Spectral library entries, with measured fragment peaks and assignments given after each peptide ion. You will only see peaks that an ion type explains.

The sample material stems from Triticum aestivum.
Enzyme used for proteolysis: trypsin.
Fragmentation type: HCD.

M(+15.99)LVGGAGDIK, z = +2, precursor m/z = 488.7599
129.103	70	y1-H2O
130.086	32	y1-NH3
147.113	48	y1
197.129	17	b2-CH4SO
233.132	100	a2
260.197	50	y2
261.127	37	b2
296.198	20	b3-CH4SO
301.117	6	GAGD internal
360.196	27	b3
375.229	7	y3
432.245	9	y4
456.763	6	prec-CH4SO++
503.285	6	y5
560.306	12	y6
617.326	68	y7
716.395	48	y8
829.476	8	y9
P(correct): 0.99

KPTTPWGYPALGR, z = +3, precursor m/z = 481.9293
136.076	100	Imm-Y
141.102	11	PA-CO internal
143.118	15	LG-CO internal
158.093	7	y1-NH3
159.092	15	Imm-W
169.097	15	PA internal
171.114	9	LG internal
175.119	25	y1
185.130	5	AL internal
226.157	4	b2
256.144	5	PW-CO internal
257.161	35	y5++
284.141	8	PW internal
300.157	4	PTT internal
341.164	5	PWG internal
345.225	11	y3
416.262	27	y4
428.251	6	b4
496.288	4	y5-NH3
513.315	85	y5
525.300	3	b5
676.383	4	y6
733.404	11	y7
750.393	8	b7-H2O
768.406	26	b7
931.462	3	b8
P(correct): 0.99

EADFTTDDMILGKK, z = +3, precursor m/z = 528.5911
120.081	100	Imm-F
129.102	66	y1-H2O
130.087	44	y1-NH3
147.113	60	y1
173.093	17	a2
183.077	15	b2-H2O
298.103	10	b3-H2O
332.111	8	TDD internal
332.231	20	y3
445.314	22	y4
510.775	7	y9++
558.401	10	y5
561.294	9	y10++
804.462	10	y7
901.468	9	y8-H2O
919.492	16	y8
1020.538	15	y9
P(correct): 0.99

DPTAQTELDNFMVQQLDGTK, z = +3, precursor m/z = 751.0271
120.081	100	Imm-F
129.103	21	y1-H2O
130.086	12	y1-NH3
147.113	25	y1
185.093	7	a2
213.087	10	b2
305.183	18	y3
420.211	15	y4
513.229	12	b5
533.297	13	y5
596.263	8	b6-H2O
644.330	9	y6-NH3
661.356	15	y6
725.308	8	b7-H2O
743.324	13	b7
771.404	7	y7-H2O
772.385	18	y7-NH3
789.412	25	y7
856.406	12	b8
971.440	12	b9
1019.524	18	y9
1085.471	13	b10
1232.542	7	b11
P(correct): 0.90